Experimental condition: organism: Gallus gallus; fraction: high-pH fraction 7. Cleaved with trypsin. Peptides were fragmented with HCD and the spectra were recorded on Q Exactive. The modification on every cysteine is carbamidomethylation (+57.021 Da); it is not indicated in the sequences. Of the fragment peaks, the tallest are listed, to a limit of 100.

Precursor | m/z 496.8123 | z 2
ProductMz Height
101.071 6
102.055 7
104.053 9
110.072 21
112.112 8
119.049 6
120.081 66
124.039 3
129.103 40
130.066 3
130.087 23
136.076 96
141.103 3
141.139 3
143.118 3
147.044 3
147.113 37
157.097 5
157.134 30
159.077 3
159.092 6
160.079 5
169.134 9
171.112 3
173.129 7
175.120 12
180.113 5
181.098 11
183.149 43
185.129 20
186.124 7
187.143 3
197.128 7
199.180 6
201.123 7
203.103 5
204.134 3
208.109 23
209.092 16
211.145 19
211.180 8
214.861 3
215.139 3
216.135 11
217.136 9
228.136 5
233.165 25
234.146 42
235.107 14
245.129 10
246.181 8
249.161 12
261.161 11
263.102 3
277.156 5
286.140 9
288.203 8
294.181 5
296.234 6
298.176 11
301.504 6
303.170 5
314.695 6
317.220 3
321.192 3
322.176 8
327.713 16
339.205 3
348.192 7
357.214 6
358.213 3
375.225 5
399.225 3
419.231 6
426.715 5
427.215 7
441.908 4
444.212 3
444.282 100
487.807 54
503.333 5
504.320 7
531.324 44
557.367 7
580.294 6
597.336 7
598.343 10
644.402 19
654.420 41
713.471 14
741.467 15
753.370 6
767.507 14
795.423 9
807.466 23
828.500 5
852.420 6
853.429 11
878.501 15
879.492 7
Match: QPLPIPISK
Confidence: almost certain, 99%
Modifications: none | Molecular formula: C47H81N11O12 | Theoretical neutral mass: 991.6066 Da | Mass error: +3.5 ppm | Protein: Microtubule actin crosslinking factor 1 (MACF1, A0A8V0Z4R2) | Order taken from the database: Q1-P2, P6-I7
Matched peaks: 444.282 [y4], 487.807 [precursor-18^2], 234.146 [y2], 654.420 [y6], 129.103 [y1-18], 147.113 [y1], 130.087 [y1-17], 208.109 [b2-18], 327.713 [y6^2], 209.092 [b2-17], 741.467 [b7-18], 767.507 [y7], 216.135 [y2-18], 298.176 [int(PIS)], 322.176 [b3-17], 557.367 [y5], 101.071 [a1], 419.231 [b4-17], 828.500 [b8-18], 321.192 [b3-18], 339.205 [b3]